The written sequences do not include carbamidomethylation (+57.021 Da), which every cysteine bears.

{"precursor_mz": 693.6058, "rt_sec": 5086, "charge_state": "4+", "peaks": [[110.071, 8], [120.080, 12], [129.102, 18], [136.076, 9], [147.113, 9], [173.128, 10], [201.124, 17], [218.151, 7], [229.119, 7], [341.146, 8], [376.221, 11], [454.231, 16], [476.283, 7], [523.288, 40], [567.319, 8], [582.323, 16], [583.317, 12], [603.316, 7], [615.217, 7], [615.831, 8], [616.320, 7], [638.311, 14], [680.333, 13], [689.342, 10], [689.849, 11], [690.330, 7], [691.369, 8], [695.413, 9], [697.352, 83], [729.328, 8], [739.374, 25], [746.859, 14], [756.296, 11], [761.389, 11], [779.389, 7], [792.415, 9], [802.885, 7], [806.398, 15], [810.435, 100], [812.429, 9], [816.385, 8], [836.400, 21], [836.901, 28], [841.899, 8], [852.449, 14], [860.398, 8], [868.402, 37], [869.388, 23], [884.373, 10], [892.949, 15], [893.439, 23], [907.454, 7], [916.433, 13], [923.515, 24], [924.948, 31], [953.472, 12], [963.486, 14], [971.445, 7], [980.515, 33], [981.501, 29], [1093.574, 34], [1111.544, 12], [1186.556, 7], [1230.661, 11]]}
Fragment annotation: [(147.113, "y1 +K"), (218.151, "y2 +A"), (376.221, "y4 +GT"), (523.288, "y5 +F"), (638.311, "y6 +D"), (739.374, "y7 +T"), (852.449, "y8 +I"), (980.515, "y9 +Q"), (1093.574, "y10 +I"), (1230.661, "y11 +H"), (615.831, "y11^2+"), (689.342, "y12^2+ +M[Oxidation]"), (746.859, "y13^2+ +D"), (868.402, "y15^2+ +NE"), (924.948, "y16^2+ +L"), (981.501, "y17^2+ +L"), (229.119, "b2 +DL"), (583.317, "b5 +KPE"), (697.352, "b6 +N"), (810.435, "b7 +I"), (923.515, "b8 +L"), (129.102, "y1-18"), (963.486, "y9-17"), (836.400, "y15-64^2+"), (892.949, "y16-64^2+"), (916.433, "y16-17^2+"), (680.333, "b6-17"), (792.415, "b7-18"), (567.319, "b10-17^2+"), (201.124, "a2"), (341.146, "PEN internal"), (454.231, "PENI internal"), (110.071, "Imm-H"), (120.080, "Imm-F"), (689.849, "y12^2+ 13C"), (836.901, "y15-64^2+ 13C")]
Best match: DLKPENILLNEDM[Oxidation]HIQITDFGTAK
Estimated probability: 0.99
Precursor error: +3.4 ppm | Matched intensity: 73% | Bond coverage: 18 of 23 | Source protein: 3-phosphoinositide-dependent protein kinase 1 (Pdpk1, O55173) | Protein positions: 208-231 | Observed mass: 2770.394 Da | Stretches of unproven order: D1-L2, K3-E5, N10-E11, G21-T22

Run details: The sample was sourced from Rattus norvegicus. The proteins were cleaved with trypsin. For these measurements the instrument was Orbitrap Exploris 480 and fragmentation was done by HCD.